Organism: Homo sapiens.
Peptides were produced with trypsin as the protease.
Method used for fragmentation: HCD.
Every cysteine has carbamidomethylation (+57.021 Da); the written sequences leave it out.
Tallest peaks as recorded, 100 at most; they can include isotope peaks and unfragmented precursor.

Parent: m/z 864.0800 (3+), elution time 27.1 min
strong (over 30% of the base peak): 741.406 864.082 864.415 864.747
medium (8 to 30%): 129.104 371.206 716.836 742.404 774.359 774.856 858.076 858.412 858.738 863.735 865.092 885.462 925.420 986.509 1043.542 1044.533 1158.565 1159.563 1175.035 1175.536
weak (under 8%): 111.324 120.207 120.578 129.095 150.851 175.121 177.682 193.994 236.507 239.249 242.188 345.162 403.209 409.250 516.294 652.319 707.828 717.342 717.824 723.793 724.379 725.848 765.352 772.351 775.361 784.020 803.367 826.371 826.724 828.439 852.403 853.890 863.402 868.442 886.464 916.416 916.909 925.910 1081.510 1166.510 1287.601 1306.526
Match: LKGMKDDKEEEEDGTGSPQLNNR
Certainty: 99%
Modified residues: none
Chemical formula: C104H172N32O43S
Share of listed intensity explained: 81%
Backbone bonds with an ion: 11 of 22
Protein: Beta-arrestin-1 (ARRB1, P49407)
Taxon: Homo sapiens
Stretches of unproven order: L1-K2, G3-E11, P18-Q19
Assignments: y(1) 175.121, y(3) 403.209, y(4) 516.294, y(6) 741.406, y(6)(2+) 371.206, y(7) 828.439, y(8) 885.462, y(9) 986.509, y(10) 1043.542, y(11) 1158.565, y(12) 1287.601, y(21)(2+) 1175.035, b(2) 242.188, b(11)(2+) 652.319, b(12)(2+) 716.836, b(13)(2+) 774.359, b(17)(2+) 925.420, y(6)-17 724.379, y(8)-17 868.442, y(21)-17(2+) 1166.510, b(12)-18(2+) 707.828, b(13)-18(2+) 765.352, b(17)-18(2+) 916.416, p-18(3+) 858.076, p(3+) 864.082, b(12)(2+) isotope 717.342, y(6) isotope 742.404, b(13)(2+) isotope 774.856, b(13)(2+) 2nd isotope 775.361, p-18(3+) isotope 858.412, p-18(3+) 2nd isotope 858.738, p(3+) isotope 864.415, p(3+) 2nd isotope 864.747, y(8) isotope 886.464, y(11) isotope 1159.563, y(21)(2+) isotope 1175.536